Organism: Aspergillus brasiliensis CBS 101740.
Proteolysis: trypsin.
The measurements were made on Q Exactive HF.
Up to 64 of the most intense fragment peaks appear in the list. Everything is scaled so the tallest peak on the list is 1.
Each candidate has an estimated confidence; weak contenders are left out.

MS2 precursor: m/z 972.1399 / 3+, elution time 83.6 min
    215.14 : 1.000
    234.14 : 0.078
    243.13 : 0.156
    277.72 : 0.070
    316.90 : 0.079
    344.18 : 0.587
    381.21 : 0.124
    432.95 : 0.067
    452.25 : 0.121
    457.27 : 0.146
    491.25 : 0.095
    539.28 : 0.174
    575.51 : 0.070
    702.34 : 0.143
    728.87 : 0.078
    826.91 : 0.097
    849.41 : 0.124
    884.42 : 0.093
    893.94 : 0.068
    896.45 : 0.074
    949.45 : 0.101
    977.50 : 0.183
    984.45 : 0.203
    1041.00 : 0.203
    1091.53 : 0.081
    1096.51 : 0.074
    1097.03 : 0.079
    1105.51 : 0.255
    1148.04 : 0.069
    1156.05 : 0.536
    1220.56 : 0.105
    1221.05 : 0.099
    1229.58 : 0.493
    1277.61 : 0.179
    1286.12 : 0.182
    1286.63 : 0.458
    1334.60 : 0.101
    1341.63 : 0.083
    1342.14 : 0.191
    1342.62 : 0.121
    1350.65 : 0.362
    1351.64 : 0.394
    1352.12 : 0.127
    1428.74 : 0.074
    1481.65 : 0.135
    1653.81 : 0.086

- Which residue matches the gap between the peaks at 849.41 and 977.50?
  Measured gap 128.09 versus residue mass 128.09: a match to lysine (K).

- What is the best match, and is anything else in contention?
  TLELFTEIAEDREQFDKFYSAFSK
ID confidence: 99%
Other contenders: nothing close

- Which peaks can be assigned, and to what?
  215.14,b2
344.18,b3
1156.05,y19²⁺
1229.58,y20²⁺
1286.63,y21²⁺ M+1
1350.65,y22²⁺
1105.51,y18²⁺
1041.00,y17²⁺
984.45,y16²⁺
1342.14,y22-NH3²⁺
977.50,y8
1286.12,y21²⁺
1277.61,y21-NH3²⁺
539.28,y5
243.13,internal LE
457.27,b4
702.34,y6
381.21,y3
849.41,y7
452.25,y4
1220.56,y20-H2O²⁺
1221.05,y20-NH3²⁺
826.91,y13²⁺
491.25,internal ELFT
884.42,y14²⁺
1341.63,y22-H2O²⁺
234.14,y2
1096.51,y18-H2O²⁺

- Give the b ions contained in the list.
  b2, b3 and b4.

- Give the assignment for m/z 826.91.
  It is y13²⁺ at m/z 826.91: the last 13 residues (REQFDKFYSAFSK), charge 2+.

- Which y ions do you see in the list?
  y2, y3, y4, y5, y6, y7, y8, y13, y14, y16, y17, y18, y19, y20, y21 and y22.

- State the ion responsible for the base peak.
  The peak at m/z 215.14 is b2: the first 2 residues (TL), charge 1+.